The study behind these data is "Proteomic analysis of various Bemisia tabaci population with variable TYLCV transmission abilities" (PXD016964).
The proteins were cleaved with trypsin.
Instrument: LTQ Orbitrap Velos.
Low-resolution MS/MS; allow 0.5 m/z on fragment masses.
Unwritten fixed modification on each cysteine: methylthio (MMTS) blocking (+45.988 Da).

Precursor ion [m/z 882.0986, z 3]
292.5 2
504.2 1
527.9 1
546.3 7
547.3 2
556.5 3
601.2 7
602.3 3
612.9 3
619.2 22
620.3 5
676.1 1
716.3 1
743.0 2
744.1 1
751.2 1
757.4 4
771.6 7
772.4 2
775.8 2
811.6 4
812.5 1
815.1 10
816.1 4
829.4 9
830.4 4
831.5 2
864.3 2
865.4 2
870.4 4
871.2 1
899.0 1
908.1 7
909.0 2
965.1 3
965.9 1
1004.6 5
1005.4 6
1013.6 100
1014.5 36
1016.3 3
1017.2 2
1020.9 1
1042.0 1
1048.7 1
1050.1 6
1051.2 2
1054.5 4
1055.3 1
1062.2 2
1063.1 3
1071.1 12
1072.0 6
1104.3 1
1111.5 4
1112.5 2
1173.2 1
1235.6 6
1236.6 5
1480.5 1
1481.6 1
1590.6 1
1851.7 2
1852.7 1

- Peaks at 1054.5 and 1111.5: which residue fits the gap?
  Spacing 57.0 -> glycine (G), residue mass 57.0.

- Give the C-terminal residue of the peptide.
  Arginine, R.

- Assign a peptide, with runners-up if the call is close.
  - [-17.0265]-QTYKDPNWSGPYLGPKPADENKR | almost certain, 99%

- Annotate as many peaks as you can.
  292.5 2 ?
504.2 1 ?
527.9 1 ?
546.3 7 y(4)
547.3 2 y(4) iso1
556.5 3 y(10)^2
601.2 7 b(5)-H2O
602.3 3 b(5)-H2O iso1
612.9 3 y(11)^2
619.2 22 b(5)
620.3 5 ?
676.1 1 ?
716.3 1 ?
743.0 2 y(13)^2
744.1 1 ?
751.2 1 ?
757.4 4 ?
771.6 7 y(14)^2
772.4 2 ?
775.8 2 ?
811.6 4 ?
812.5 1 ?
815.1 10 y(15)^2
816.1 4 ?
829.4 9 y(7)
830.4 4 ?
831.5 2 ?
864.3 2 ?
865.4 2 ?
870.4 4 ?
871.2 1 ?
899.0 1 ?
908.1 7 y(16)^2
909.0 2 ?
965.1 3 y(17)^2
965.9 1 ?
1004.6 5 y(18)-H2O^2
1005.4 6 ?
1013.6 100 y(18)^2
1014.5 36 ?
1016.3 3 b(8)
1017.2 2 b(8) iso1
1020.9 1 ?
1042.0 1 ?
1048.7 1 ?
1050.1 6 b(19)^2
1051.2 2 ?
1054.5 4 y(9)
1055.3 1 y(9) iso1
1062.2 2 y(19)-H2O^2
1063.1 3 ?
1071.1 12 y(19)^2
1072.0 6 ?
1104.3 1 ?
1111.5 4 y(10)
1112.5 2 y(10) iso1
1173.2 1 ?
1235.6 6 b(22)^2
1236.6 5 ?
1480.5 1 ?
1481.6 1 ?
1590.6 1 ?
1851.7 2 ?
1852.7 1 ?

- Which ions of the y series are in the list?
  y4, y7, y9, y10, y11, y13, y14, y15, y16, y17, y18 and y19.

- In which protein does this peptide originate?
  Transgelin (BEMITA_LOCUS6531, A0A9P0A9B9), residues 121 to 143.